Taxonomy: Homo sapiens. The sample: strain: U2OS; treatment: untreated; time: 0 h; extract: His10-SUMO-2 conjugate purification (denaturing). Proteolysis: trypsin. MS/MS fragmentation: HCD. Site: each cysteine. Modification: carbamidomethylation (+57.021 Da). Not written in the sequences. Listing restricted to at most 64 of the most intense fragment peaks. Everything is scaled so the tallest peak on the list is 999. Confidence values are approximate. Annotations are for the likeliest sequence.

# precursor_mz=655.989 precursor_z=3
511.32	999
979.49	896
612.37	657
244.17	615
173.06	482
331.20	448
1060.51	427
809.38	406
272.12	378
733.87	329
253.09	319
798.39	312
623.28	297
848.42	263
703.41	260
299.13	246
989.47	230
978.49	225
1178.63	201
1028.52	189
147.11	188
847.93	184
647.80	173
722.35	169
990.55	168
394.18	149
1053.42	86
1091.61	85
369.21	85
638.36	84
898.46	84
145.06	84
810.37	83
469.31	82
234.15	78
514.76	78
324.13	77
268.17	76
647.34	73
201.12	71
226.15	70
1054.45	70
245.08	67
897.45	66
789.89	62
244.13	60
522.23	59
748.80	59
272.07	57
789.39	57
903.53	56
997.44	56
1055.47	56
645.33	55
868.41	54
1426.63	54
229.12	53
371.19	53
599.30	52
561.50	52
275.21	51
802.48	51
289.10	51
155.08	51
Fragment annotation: y1 +K (147.11); y2 +K (275.21); y7 (703.41); y8 +V (802.48); y9 +T (903.53); y10 +S (990.55); y11 +T (1091.61); y12 +S (1178.63); y14²⁺ +CQ (733.87); y15²⁺ +E (798.39); y16²⁺ +V (847.93); y17²⁺ +V (897.45); b1 +(carb)-E (173.06); b2 +V (272.12); b3 +V (371.19); y13-NH3²⁺ (645.33); y15-H2O²⁺ (789.39); a1 (145.06); a2 (244.13); y15-H2O²⁺+i (789.89)
Best hit: (carb)-EVVECQSTSTVGGQSVKK [confident, 99%]
Modifications: carbamylation on the N-terminus
Source protein: Remodeling and spacing factor 1 (RSF1, Q96T23)
Position in protein: 646-663
Organism: Homo sapiens
Neutral mass: 1964.945 Da